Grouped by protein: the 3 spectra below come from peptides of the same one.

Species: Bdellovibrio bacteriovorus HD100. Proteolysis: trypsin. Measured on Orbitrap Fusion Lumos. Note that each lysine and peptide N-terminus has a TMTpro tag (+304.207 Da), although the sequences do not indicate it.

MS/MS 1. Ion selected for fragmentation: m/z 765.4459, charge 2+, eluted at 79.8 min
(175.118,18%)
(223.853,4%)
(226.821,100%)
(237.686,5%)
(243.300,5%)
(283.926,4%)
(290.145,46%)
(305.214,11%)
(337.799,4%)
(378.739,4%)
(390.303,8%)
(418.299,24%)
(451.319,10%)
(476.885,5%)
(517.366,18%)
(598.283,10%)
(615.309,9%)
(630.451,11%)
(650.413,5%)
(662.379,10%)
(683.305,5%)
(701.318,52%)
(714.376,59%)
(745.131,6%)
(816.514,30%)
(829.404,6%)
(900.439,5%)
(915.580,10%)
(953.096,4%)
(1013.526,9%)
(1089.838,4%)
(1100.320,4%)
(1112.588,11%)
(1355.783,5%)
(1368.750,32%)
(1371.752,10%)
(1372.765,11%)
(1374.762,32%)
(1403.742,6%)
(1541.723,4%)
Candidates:
#1 LVLADVPLDDR | 0.99
Ion assignments: 175.118 = y(1) | 290.145 = y(2) | 305.214 = whole tag | 390.303 = a(1) | 418.299 = b(1) | 517.366 = b(2) | 598.283 = y(5)-NH3 | 615.309 = y(5) | 630.451 = b(3) | 714.376 = y(6) | 816.514 = b(5) | 829.404 = y(7) | 900.439 = y(8) | 915.580 = b(6) | 1013.526 = y(9) | 1112.588 = y(10) | 1355.783 = b(10)

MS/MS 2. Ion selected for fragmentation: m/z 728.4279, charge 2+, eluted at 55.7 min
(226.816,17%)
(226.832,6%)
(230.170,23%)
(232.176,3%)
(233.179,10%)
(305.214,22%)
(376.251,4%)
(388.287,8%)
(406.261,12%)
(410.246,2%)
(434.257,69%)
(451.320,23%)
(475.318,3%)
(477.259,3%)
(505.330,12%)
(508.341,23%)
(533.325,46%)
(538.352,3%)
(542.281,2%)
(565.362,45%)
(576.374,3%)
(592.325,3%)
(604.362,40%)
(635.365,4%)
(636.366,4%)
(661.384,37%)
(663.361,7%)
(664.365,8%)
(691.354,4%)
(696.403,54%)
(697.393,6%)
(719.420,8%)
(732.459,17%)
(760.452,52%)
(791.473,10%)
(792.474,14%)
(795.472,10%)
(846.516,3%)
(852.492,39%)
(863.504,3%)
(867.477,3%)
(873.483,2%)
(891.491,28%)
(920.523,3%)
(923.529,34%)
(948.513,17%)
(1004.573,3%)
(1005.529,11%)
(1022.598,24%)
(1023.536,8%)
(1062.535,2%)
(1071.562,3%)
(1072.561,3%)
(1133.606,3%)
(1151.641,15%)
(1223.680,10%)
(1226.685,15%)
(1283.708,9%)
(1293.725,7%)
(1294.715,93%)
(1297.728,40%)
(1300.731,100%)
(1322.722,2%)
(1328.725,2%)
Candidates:
#1 EVAGVMGGK | 0.99
Ion assignments: 305.214 = whole tag | 406.261 = a(1) | 434.257 = b(1) | 451.320 = y(1) | 505.330 = a(2) | 508.341 = y(2) | 533.325 = b(2) | 565.362 = y(3) | 604.362 = b(3) | 661.384 = b(4) | 696.403 = y(4) | 719.420 = p-H2O^2+ | 732.459 = a(5) | 760.452 = b(5) | 795.472 = y(5) | 852.492 = y(6) | 873.483 = b(6)-H2O | 891.491 = b(6) | 920.523 = a(7) | 923.529 = y(7) | 948.513 = b(7) | 1005.529 = b(8) | 1022.598 = y(8)

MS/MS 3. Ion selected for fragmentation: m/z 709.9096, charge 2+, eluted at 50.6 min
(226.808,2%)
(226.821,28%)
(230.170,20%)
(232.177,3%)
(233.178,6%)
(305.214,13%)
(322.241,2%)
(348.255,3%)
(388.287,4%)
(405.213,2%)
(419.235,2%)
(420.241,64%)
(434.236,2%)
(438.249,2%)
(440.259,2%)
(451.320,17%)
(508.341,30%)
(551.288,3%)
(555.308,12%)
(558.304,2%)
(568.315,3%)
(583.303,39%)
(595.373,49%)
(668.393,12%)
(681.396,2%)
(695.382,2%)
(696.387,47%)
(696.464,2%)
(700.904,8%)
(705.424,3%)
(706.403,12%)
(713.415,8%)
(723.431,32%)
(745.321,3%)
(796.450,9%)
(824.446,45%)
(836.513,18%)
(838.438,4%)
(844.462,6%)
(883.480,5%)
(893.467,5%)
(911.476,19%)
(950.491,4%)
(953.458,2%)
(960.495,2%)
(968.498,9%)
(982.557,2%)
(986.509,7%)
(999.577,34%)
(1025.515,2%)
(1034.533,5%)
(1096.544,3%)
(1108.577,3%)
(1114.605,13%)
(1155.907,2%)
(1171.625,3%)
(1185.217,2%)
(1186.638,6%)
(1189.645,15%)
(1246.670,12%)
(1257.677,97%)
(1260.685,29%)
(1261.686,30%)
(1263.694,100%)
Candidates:
#1 DYLQSGK | 0.99
Ion assignments: 305.214 = whole tag | 405.213 = int YLQ | 420.241 = b(1) | 451.320 = y(1) | 508.341 = y(2) | 555.308 = a(2) | 583.303 = b(2) | 595.373 = y(3) | 668.393 = a(3) | 696.387 = b(3) | 700.904 = p-H2O^2+ | 705.424 = y(4)-H2O | 706.403 = y(4)-NH3 | 723.431 = y(4) | 796.450 = a(4) | 824.446 = b(4) | 836.513 = y(5) | 883.480 = a(5) | 893.467 = b(5)-H2O | 911.476 = b(5) | 950.491 = b(6)-H2O | 968.498 = b(6) | 982.557 = y(6)-NH3 | 999.577 = y(6)

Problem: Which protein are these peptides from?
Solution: Alanine--tRNA ligase (alaS, P61698).

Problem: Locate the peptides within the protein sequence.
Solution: DYLQSGK (465-471), LVLADVPLDDR (807-817), EVAGVMGGK (868-876).

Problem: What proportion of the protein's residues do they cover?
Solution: Coverage 3% (27/907 residues).